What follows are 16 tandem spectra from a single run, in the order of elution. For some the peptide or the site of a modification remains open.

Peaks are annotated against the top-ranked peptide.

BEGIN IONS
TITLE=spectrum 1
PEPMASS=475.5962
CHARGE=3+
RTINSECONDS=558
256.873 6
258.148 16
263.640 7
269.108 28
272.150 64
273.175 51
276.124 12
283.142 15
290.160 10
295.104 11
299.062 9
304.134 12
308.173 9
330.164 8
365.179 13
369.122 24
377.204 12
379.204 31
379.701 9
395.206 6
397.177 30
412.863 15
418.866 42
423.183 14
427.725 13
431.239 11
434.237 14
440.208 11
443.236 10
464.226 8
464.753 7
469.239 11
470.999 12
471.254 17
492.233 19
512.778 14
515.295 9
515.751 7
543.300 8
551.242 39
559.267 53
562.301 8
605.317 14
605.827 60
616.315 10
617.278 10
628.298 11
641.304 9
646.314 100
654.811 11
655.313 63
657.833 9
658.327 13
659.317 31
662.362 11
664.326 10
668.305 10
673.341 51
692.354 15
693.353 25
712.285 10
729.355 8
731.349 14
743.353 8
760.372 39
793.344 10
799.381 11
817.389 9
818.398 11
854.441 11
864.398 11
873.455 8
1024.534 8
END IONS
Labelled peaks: 854.441 y6, 427.725 y6(2+), 1024.534 y8, 512.778 y8(2+), 605.827 y10(2+), 662.362 y11(2+), 471.254 b9-18(2+)
Potential peptides: {"TLSVAVHNHYKR": "90%"}
Molecular formula: C63H101N21O17
Calculated mass: 1423.7684 Da
From protein: ATP-dependent Clp protease ATP-binding subunit ClpX (clpX, Q9X5N1)
Precursor neutral mass: 1423.767 Da
Likely also present: ISRGEDASLDTEK/3 at m/z 474.24, with 377.204 y3, 492.233 y4, 605.317 y5, 729.355 b7

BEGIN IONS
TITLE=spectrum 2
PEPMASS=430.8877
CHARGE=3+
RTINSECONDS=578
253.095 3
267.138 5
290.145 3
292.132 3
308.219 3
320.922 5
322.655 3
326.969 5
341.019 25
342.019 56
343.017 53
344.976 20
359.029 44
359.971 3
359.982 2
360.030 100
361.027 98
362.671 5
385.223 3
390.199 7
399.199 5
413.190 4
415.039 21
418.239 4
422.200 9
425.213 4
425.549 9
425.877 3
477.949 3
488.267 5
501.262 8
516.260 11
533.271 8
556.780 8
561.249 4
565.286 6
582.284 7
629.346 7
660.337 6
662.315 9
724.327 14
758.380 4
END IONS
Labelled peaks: 290.145 y2, 418.239 y3, 533.271 y4, 267.138 y4(2+), 662.315 y5, 385.223 b3, 516.260 b4, 629.346 b5, 758.380 b6, 501.262 b8(2+), 322.655 y5-18(2+), 488.267 a4, 425.213 precursor-17(3+)
Potential peptides: {"VREMIEDKDR": "90%"}
Molecular formula: C52H91N17O19S
Calculated mass: 1289.6398 Da
From protein: Twitching mobility protein (pilT, Q1DAU3)
Precursor neutral mass: 1289.641 Da

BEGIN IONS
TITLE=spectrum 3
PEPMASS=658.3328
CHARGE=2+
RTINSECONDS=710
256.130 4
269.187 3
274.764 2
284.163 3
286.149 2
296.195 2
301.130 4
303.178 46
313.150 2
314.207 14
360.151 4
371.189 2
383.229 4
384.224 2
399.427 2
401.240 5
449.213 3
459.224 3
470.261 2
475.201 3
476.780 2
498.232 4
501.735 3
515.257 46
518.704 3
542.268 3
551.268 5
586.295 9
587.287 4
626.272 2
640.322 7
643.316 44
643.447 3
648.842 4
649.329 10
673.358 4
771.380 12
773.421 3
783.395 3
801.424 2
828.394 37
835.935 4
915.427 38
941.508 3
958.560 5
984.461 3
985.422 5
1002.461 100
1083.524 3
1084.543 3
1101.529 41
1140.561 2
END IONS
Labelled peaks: 303.178 y2, 515.257 y4, 586.295 y5, 643.316 y6, 771.380 y7, 828.394 y8, 915.427 y9, 1002.461 y10, 501.735 y10(2+), 1101.529 y11, 551.268 y11(2+), 314.207 b3, 401.240 b4, 673.358 b7, 286.149 y2-17, 498.232 y4-17, 449.213 y9-18(2+), 1083.524 y11-18, 542.268 y11-18(2+), 296.195 b3-18, 383.229 b4-18, 470.261 b5-18, 783.395 b9-18, 649.329 precursor-18(2+), 360.151 internal SSGQ
Potential peptides: {"TLVSSGQGAPDQR": "99%"}
Molecular formula: C53H90N18O21
Calculated mass: 1314.6528 Da
From protein: Non-ribosomal peptide synthase (MXAN_4532, Q1D3S3)
Precursor neutral mass: 1314.651 Da

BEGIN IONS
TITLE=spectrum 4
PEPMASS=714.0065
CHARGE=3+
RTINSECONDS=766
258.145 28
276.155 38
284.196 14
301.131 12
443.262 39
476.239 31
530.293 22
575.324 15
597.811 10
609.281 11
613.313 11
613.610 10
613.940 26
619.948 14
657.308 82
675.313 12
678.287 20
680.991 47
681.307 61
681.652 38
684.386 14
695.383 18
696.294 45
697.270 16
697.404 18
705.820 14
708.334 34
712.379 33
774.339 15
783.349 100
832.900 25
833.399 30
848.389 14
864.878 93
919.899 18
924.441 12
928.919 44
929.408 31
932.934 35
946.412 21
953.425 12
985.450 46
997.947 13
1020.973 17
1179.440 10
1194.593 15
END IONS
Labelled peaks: 276.155 y2, 476.239 y4, 678.287 y6, 946.412 y9, 783.349 y14(2+), 864.878 y15(2+), 928.919 y16(2+), 985.450 y17(2+), 657.308 y17(3+), 1020.973 y18(2+), 284.196 b3, 575.324 b5, 712.379 b6, 924.441 b8, 1194.593 b10, 597.811 b10(2+), 832.900 b15(2+), 932.934 b17(2+), 258.145 y2-18, 774.339 y7-18, 705.820 y13-18(2+), 919.899 y16-18(2+), 684.386 a6, 708.334 precursor-17(3+), 301.131 internal YH, 833.399 b15(2+) 13C
Potential peptides: {"VALQYHPDRNPGNSDAEEK": "98%"}
Molecular formula: C90H138N28O33
Calculated mass: 2138.9981 Da
From protein: Chaperone protein DnaJ (dnaJ, Q1DEA7)
Precursor neutral mass: 2138.998 Da

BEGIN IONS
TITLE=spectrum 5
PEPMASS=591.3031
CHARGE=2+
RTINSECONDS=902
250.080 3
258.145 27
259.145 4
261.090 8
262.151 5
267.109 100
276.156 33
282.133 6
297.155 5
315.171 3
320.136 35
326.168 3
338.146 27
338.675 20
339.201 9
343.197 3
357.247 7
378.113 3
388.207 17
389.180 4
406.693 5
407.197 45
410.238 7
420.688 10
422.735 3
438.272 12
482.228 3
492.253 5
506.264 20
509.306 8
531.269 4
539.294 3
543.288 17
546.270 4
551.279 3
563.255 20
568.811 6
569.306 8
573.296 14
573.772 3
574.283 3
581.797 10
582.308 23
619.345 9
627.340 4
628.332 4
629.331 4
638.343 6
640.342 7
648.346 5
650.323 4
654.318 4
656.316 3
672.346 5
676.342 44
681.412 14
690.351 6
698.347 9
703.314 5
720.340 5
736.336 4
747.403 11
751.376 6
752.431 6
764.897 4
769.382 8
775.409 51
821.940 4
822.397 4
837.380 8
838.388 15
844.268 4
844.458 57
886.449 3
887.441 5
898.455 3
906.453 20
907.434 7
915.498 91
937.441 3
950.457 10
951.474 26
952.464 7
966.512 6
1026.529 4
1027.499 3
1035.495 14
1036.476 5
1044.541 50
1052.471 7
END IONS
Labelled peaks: 276.156 y2, 407.197 y3, 506.264 y4, 619.345 y5, 747.403 y6, 844.458 y7, 422.735 y7(2+), 915.498 y8, 1044.541 y9, 267.109 b2, 338.146 b3, 563.255 b5, 282.133 b5(2+), 676.342 b6, 338.675 b6(2+), 775.409 b7, 388.207 b7(2+), 906.453 b8, 1035.495 b9, 258.145 y2-18, 1026.529 y9-18, 320.136 b3-18, 648.346 a6, 261.090 internal ME, 297.155 internal APQ, 339.201 internal PQL, 410.238 internal APQL, 438.272 internal PQLV
Potential peptides: {"HEAPQLVMEK": "99%"}
Molecular formula: C51H84N14O16S
Calculated mass: 1180.5910 Da
From protein: ATP-dependent Clp protease ATP-binding subunit ClpX (clpX, Q1D541)
Precursor neutral mass: 1180.592 Da
Likely also present: MDDATFQEAR/2 at m/z 592.26, with 650.323 y5, 751.376 y6, 937.441 y8, 1052.471 y9

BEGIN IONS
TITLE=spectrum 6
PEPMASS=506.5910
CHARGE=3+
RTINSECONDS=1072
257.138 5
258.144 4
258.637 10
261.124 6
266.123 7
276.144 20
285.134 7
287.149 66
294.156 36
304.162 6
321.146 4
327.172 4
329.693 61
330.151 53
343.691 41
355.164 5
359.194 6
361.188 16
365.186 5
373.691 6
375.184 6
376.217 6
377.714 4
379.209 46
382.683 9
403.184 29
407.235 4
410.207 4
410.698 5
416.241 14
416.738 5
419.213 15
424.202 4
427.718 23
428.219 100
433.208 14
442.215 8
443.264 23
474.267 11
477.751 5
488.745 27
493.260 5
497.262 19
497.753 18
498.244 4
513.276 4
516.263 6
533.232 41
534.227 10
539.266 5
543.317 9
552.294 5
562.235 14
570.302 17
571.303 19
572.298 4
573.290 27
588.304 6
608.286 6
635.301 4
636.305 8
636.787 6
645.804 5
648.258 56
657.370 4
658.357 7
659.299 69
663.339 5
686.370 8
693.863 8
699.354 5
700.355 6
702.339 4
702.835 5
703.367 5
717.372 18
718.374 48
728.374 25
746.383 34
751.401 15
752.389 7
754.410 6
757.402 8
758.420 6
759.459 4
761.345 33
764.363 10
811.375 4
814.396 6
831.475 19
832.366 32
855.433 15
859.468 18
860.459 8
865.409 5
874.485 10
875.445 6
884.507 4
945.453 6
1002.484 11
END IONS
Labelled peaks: 361.188 y3, 533.232 y5, 648.258 y6, 761.345 y7, 832.366 y8, 945.453 y9, 1002.484 y10, 266.123 b3, 403.184 b4, 516.263 b5, 258.637 b5(2+), 573.290 b6, 287.149 b6(2+), 686.370 b7, 343.691 b7(2+), 757.402 b8, 379.209 b8(2+), 493.260 b10(2+)
Potential peptides: {"HGAHLGIALDGDADR": "90%"}
Molecular formula: C63H100N22O22
Calculated mass: 1516.7383 Da
From protein: Phosphoglucosamine mutase (glmM, Q1D498)
Precursor neutral mass: 1516.751 Da

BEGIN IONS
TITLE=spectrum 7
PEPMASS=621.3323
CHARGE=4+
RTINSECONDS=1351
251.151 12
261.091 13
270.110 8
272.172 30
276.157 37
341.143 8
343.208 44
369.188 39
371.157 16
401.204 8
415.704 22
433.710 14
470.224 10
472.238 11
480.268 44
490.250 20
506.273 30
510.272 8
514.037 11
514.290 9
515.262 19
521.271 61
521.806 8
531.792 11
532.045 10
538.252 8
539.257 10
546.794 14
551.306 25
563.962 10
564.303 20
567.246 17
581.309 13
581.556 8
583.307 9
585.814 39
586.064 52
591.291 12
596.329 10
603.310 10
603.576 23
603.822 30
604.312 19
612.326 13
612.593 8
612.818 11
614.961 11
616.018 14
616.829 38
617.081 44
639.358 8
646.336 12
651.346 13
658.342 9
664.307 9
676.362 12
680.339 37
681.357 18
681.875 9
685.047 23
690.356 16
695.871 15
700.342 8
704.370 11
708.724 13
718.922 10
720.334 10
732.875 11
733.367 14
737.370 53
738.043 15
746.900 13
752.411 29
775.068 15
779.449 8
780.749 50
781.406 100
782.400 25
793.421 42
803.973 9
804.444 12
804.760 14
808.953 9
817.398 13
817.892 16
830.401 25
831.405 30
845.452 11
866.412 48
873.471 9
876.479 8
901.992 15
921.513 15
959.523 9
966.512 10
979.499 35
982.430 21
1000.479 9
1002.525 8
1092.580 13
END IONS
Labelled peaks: 272.172 y2, 343.208 y3, 480.268 y4, 551.306 y5, 276.157 y5(2+), 737.370 y7, 369.188 y7(2+), 866.412 y8, 433.710 y8(2+), 979.499 y9, 490.250 y9(2+), 1092.580 y10, 546.794 y10(2+), 596.329 y11(2+), 704.370 y13(2+), 732.875 y14(2+), 781.406 y15(2+), 521.271 y15(3+), 845.452 y16(2+), 639.358 y18(3+), 685.047 y19(3+), 708.724 y20(3+), 780.749 y22(3+), 585.814 y22(4+), 603.576 y23(4+), 567.246 b6, 680.339 b7, 793.421 b8, 921.513 b9, 646.336 b13(2+), 695.871 b14(2+), 752.411 b15(2+), 808.953 b16(2+), 873.471 b17(2+), 901.992 b18(2+), 966.512 b19(2+), 341.143 b4-18, 539.257 a6, 616.829 precursor-18(4+), 617.081 precursor-17(4+), 251.151 internal HL, 371.157 internal PGTD, 470.224 internal PGTDV, 583.307 internal PGTDVL, 586.064 y22(4+) 13C, 603.822 y23(4+) 13C
Potential peptides: {"AASEAHLLKPGTDVLLEGEAHAPR": "99%"}
Molecular formula: C108H176N32O35
Calculated mass: 2481.2976 Da
From protein: DUF2169 domain-containing protein (MXAN_2096, Q1DAJ9)
Precursor neutral mass: 2481.300 Da

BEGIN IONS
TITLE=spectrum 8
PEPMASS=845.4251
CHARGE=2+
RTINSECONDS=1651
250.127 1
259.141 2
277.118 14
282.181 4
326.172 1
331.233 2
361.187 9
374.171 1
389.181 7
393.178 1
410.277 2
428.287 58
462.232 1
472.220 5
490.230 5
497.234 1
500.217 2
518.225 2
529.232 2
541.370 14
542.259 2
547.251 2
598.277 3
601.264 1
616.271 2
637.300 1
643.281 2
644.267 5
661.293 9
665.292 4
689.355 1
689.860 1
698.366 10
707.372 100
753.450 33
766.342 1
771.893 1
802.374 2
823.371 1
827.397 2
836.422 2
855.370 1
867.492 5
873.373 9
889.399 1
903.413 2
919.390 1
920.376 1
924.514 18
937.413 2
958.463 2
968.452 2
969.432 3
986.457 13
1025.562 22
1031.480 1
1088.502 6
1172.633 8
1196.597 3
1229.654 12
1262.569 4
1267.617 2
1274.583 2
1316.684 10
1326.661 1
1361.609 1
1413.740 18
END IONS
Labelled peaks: 331.233 y3, 428.287 y4, 541.370 y5, 753.450 y7, 867.492 y8, 924.514 y9, 1025.562 y10, 1172.633 y11, 1229.654 y12, 1316.684 y13, 1413.740 y14, 707.372 y14(2+), 771.893 y15(2+), 277.118 b2, 374.171 b3, 518.225 b5, 665.292 b6, 766.342 b7, 937.413 b9, 1262.569 b12, 410.277 y4-18, 698.366 y14-18(2+), 500.217 b5-18, 919.390 b9-18, 920.376 b9-17, 490.230 a5, 637.300 a6, 836.422 precursor-18(2+), 282.181 internal PIA, 326.172 internal PDI, 389.181 internal PSGF, 393.178 internal SGFT, 547.251 internal PSGFTG
Potential peptides: {"FEPSGFTGNPDIPIAK": "99%"}
Molecular formula: C78H116N18O24
Calculated mass: 1688.8410 Da
From protein: Vitamin B12-dependent ribonucleotide reductase (MXAN_2925, Q1D887)
Precursor neutral mass: 1688.836 Da

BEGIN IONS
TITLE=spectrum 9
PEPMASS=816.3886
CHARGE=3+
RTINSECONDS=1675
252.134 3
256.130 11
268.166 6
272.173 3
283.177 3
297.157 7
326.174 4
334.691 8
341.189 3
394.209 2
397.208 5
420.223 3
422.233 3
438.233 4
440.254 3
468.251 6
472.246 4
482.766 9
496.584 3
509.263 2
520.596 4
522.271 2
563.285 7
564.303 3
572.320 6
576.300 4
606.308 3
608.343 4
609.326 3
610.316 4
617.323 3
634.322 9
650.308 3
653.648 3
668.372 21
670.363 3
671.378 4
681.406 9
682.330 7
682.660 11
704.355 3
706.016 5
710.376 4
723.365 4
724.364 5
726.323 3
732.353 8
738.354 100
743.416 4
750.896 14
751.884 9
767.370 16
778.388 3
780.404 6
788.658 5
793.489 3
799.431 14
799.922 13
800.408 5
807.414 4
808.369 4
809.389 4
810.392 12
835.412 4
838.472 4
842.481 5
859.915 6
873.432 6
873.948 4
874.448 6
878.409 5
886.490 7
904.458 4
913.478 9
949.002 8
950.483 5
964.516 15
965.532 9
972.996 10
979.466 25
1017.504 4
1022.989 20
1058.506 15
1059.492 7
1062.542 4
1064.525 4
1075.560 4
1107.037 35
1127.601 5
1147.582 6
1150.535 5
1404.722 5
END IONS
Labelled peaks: 681.406 y5, 809.389 y12(2+), 873.432 y13(2+), 979.466 y15(2+), 1022.989 y16(2+), 1058.506 y17(2+), 1107.037 y18(2+), 738.354 y18(3+), 1150.535 y19(2+), 767.370 y19(3+), 810.392 precursor-18(3+)
Potential peptides: {"FSPASPDKDREYEEDFLFVR": "90%"}
Molecular formula: C111H159N27O36
Calculated mass: 2446.1441 Da
From protein: Uncharacterized protein (MXAN_7129, Q1CWI1)
Precursor neutral mass: 2446.144 Da

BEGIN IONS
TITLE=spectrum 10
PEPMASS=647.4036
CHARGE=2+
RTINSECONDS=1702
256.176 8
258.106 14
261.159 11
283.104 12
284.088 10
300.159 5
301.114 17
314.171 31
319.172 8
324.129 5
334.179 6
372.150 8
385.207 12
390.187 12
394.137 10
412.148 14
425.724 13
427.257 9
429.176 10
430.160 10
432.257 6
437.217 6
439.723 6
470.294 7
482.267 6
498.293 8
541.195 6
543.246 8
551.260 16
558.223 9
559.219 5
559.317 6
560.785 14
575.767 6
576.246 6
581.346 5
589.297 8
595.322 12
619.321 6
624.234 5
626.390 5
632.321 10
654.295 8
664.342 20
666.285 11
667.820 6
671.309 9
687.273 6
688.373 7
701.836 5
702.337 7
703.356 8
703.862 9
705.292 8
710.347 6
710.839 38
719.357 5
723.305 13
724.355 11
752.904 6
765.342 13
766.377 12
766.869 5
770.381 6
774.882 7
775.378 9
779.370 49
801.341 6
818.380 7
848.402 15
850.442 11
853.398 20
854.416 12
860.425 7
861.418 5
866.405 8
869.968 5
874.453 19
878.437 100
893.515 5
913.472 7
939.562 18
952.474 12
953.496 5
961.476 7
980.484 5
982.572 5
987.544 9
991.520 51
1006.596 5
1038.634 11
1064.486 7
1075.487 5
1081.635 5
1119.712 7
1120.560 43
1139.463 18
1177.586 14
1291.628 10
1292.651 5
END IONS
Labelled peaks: 939.562 y8, 1038.634 y9, 256.176 b2, 581.346 b5, 893.515 b8, 1006.596 b9
Potential peptides: {"VRVPEALQLLR": "90%"}
Molecular formula: C58H104N18O15
Calculated mass: 1292.7929 Da
From protein: ATP-dependent protease ATPase subunit HslU (hslU, Q1D801)
Precursor neutral mass: 1292.793 Da

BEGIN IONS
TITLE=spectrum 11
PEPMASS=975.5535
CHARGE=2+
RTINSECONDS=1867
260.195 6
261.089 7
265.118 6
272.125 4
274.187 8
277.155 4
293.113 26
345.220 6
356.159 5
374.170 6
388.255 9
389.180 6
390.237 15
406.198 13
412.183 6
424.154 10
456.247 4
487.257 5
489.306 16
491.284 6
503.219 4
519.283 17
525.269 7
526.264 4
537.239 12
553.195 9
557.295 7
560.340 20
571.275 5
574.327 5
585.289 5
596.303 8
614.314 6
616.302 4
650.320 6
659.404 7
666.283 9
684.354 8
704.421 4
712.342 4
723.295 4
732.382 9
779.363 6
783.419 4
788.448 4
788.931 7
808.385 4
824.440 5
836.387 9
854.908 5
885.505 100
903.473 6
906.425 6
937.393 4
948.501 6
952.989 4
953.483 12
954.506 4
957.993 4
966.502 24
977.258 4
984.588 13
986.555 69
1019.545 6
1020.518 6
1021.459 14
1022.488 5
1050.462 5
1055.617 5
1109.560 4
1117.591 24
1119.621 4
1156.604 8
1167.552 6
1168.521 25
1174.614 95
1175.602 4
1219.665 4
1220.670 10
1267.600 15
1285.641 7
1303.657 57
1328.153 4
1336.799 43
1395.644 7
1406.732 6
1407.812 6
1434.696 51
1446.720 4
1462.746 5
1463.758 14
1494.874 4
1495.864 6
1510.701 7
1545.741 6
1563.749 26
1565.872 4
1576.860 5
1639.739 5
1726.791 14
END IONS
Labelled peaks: 984.588 y9, 1055.617 y10, 1336.799 y13, 704.421 y14(2+), 1494.874 y15, 272.125 b3, 456.247 b5, 614.314 b7, 1576.860 b17, 525.269 b6-18, 596.303 b7-18
Potential peptides: {"GDVIASAPALAPALLSEAKR": "90%"}
Molecular formula: C86H148N24O27
Calculated mass: 1949.0946 Da
From protein: Inositol-1-monophosphatase (suhB, Q1DB15)
Precursor neutral mass: 1949.092 Da

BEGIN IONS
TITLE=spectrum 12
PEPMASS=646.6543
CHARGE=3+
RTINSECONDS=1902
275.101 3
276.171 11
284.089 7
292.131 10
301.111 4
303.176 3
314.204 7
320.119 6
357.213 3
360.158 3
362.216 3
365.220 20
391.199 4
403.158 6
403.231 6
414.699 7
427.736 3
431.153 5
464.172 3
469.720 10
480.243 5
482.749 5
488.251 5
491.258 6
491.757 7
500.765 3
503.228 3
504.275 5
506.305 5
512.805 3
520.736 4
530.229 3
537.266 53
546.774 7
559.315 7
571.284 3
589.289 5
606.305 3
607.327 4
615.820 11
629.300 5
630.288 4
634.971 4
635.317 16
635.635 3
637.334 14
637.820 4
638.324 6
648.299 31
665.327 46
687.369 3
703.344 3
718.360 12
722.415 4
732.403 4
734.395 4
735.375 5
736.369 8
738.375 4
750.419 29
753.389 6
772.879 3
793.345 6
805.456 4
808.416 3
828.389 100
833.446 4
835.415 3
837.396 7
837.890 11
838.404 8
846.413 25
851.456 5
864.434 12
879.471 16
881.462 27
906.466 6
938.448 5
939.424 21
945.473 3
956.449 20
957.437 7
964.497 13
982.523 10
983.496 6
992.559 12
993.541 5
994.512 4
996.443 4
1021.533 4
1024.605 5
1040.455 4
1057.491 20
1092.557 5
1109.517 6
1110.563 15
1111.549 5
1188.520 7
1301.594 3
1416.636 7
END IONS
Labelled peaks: 365.220 y3, 480.243 y4, 537.266 y5, 665.327 y6, 828.389 y7, 414.699 y7(2+), 956.449 y8, 1057.491 y9, 1188.520 y10, 1416.636 y12, 772.879 y13(2+), 846.413 y14(2+), 637.334 b5, 750.419 b6, 881.462 b7, 982.523 b8, 491.757 b8(2+), 1110.563 b9, 648.299 y6-17, 938.448 y8-18, 939.424 y8-17, 469.720 y8-18(2+), 1040.455 y9-17, 520.736 y9-17(2+), 837.396 y14-18(2+), 837.890 y14-17(2+), 732.403 b6-18, 864.434 b7-17, 964.497 b8-18, 482.749 b8-18(2+), 1092.557 b9-18, 546.774 b9-18(2+), 276.171 internal FK, 292.131 internal QY, 357.213 internal KDL, 360.158 internal DLM, 391.199 internal FKD, 488.251 internal KDLM
Potential peptides: {"FVFKDLMTQYQGDFAK": "99%"}
Molecular formula: C91H132N20O25S
Calculated mass: 1936.9393 Da
From protein: PrkA protein (prkA, Q1D060)
Precursor neutral mass: 1936.941 Da

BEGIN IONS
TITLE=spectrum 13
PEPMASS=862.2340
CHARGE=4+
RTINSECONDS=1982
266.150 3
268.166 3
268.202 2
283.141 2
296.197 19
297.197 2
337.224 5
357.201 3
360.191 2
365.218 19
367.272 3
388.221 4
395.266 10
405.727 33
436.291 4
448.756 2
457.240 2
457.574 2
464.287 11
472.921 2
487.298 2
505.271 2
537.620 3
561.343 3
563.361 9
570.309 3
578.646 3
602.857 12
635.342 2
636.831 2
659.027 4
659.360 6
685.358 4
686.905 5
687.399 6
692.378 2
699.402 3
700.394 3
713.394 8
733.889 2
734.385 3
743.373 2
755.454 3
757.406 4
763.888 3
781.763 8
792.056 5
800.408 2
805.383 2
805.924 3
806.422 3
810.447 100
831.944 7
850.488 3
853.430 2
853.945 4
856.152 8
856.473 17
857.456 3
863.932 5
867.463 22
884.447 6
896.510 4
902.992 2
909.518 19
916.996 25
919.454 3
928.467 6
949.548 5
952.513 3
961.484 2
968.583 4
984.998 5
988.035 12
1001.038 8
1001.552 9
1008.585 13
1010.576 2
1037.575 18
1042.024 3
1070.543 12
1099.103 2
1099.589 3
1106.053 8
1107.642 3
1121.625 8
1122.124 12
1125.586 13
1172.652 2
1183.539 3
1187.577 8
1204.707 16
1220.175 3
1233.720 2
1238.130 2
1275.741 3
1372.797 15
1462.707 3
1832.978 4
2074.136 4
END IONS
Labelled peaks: 487.298 y5, 713.394 y7, 357.201 y7(2+), 810.447 y8, 405.727 y8(2+), 909.518 y9, 1008.585 y10, 1107.642 y11, 1204.707 y12, 602.857 y12(2+), 1275.741 y13, 1372.797 y14, 686.905 y14(2+), 1125.586 b10, 757.406 b14(2+), 805.924 b15(2+), 902.992 b17(2+), 952.513 b18(2+), 988.035 b19(2+), 2074.136 b20, 1037.575 b20(2+), 1121.625 b22(2+), 266.150 internal PAP, 268.166 internal PVA, 283.141 internal QPG, 296.197 internal PVV, 365.218 internal PPVA, 395.266 internal PVVV, 464.287 internal PPVAV, 561.343 internal PPPVAV, 806.422 b15(2+) 13C, 1122.124 b22(2+) 13C
Potential peptides: {"LQPGQSMVQRPPPPPPPVAVPAPVVVPPEVAAAR": "90%"}
Molecular formula: C158H257N43O41S
Calculated mass: 3444.9068 Da
From protein: Uncharacterized protein (MXAN_5749, Q1D0D7)
Precursor neutral mass: 3444.907 Da

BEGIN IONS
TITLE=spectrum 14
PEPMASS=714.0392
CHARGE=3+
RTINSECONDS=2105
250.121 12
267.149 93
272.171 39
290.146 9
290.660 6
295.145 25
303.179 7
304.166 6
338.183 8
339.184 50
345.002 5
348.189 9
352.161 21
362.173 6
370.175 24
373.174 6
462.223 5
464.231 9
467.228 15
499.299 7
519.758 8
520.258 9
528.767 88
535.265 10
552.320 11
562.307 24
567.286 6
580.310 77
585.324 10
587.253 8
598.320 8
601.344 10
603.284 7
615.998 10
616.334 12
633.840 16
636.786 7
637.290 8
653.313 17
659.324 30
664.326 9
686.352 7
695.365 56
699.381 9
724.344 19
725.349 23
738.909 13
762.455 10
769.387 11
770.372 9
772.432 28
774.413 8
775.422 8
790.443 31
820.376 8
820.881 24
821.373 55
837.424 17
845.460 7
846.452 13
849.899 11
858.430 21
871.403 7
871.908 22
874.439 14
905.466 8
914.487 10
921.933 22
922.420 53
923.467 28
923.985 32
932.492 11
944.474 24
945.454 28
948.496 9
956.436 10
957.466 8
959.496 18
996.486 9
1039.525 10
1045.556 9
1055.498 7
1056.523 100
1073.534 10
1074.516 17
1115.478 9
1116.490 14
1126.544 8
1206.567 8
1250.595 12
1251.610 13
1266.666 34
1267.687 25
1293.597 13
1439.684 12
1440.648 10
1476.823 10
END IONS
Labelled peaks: 598.320 y4, 695.365 y5, 348.189 y5(2+), 858.430 y6, 1056.523 y8, 528.767 y8(2+), 1266.666 y10, 633.840 y10(2+), 1476.823 y12, 738.909 y12(2+), 846.452 y15(2+), 615.998 y17(3+), 295.145 b2, 874.439 b9, 519.758 y8-18(2+), 520.258 y8-17(2+), 914.487 y17-18(2+), 267.149 a2, 362.173 internal PTY, 370.175 internal PGGGT, 467.228 internal PGGGTP, 616.334 y17(3+) 13C
Potential peptides: {"FFPGGGTPLPLPTYPWQHK": "90%"}
Molecular formula: C106H146N24O24
Calculated mass: 2139.0942 Da
From protein: Polyketide synthase type I (MXAN_4529, Q1D3S6)
Precursor neutral mass: 2139.096 Da

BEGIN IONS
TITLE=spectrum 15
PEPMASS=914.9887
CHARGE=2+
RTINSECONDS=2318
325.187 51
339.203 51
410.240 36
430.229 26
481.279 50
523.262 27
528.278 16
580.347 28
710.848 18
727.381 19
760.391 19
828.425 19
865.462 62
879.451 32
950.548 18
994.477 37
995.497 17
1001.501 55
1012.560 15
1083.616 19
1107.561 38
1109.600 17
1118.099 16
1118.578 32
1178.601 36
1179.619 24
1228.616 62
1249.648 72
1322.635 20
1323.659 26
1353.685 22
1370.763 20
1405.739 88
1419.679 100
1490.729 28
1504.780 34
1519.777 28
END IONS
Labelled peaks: 523.262 y5, 879.451 y8, 994.477 y9, 1107.561 y10, 1178.601 y11, 1249.648 y12, 1405.739 y14, 1504.780 y15, 865.462 y17(2+), 325.187 b3, 481.279 b5, 580.347 b6, 950.548 b10
Potential peptides: {"VPQVGVAAIDWAVFGSGR": "99%"}
Molecular formula: C84H129N23O23
Calculated mass: 1827.9632 Da
From protein: Non-ribosomal peptide synthase/polyketide synthase (MXAN_4299, Q1D4E9)
Precursor neutral mass: 1827.963 Da

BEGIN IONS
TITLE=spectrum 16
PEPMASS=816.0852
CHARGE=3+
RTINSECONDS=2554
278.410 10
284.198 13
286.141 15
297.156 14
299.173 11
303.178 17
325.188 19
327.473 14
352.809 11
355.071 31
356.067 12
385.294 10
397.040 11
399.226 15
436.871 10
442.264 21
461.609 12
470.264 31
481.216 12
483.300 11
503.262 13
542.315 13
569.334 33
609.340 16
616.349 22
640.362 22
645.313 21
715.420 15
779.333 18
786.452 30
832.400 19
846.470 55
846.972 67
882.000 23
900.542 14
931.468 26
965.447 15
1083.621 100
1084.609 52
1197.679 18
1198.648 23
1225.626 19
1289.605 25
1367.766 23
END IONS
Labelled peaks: 779.333 y7, 965.447 y9, 1289.605 y12, 645.313 y12(2+), 832.400 b7, 931.468 b8, 1225.626 y12-64
Potential peptides: {"EVWQAFAVLLPVQSVGVM(ox)GDER": "60%"}
Precursor neutral mass: 2445.234 Da
Likely also present: GLDLAVIAPGAVGLNPSLAVLAEGAR/3 at m/z 815.47, with 286.141 b3, 303.178 y3, 399.226 b4, 470.264 b5, 503.262 y5, 569.334 b6, 786.452 y8, 1083.621 y11, 1367.766 y14

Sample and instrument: The sample under study is from Myxococcus xanthus DK 1622. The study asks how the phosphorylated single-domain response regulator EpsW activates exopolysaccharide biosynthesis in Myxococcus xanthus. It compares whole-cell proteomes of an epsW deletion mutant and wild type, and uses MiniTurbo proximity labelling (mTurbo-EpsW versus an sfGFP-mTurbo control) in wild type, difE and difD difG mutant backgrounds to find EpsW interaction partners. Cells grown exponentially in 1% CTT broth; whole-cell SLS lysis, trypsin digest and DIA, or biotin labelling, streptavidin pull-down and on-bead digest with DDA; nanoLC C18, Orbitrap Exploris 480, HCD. Sample conditions: strain: DK1622 background; material: cells. The proteins had been digested by trypsin. Spectra from Orbitrap Exploris 480, fragmentation method HCD.